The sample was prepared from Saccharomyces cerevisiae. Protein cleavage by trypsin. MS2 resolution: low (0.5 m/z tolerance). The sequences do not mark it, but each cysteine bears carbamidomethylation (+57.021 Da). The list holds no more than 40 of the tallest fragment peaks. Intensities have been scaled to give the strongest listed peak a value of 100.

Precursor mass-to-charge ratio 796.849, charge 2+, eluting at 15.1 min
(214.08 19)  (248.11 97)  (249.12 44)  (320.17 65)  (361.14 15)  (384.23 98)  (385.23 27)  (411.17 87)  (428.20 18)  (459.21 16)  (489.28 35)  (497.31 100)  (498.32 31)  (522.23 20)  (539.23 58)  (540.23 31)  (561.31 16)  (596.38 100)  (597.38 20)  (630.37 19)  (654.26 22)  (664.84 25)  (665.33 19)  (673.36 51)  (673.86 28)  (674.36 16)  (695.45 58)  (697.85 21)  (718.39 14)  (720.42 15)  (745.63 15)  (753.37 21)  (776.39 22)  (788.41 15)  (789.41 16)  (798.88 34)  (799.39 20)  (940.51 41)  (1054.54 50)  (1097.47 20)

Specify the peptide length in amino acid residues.
It has 13 residues.

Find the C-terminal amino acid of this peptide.
Histidine, written H.

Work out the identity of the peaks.
ion	m/z
y3+	384.23
y4+	497.31
y5+	596.38
y6+	695.45
y9+	1054.54
y11++	673.36
y12++	753.37
b2+	248.11
b3+	411.17
b4+	539.23
b5+	654.26
b4-NH3+	522.23
y3+ iso1	385.23
y4+ iso1	498.32
y5+ iso1	597.38

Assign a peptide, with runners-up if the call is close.
1) SCYQDDEVVIEVH - 0.99

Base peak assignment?
m/z 596.38 = y5+; the last 5 residues (VIEVH), charge 1+.

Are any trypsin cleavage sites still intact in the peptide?
The peptide contains none.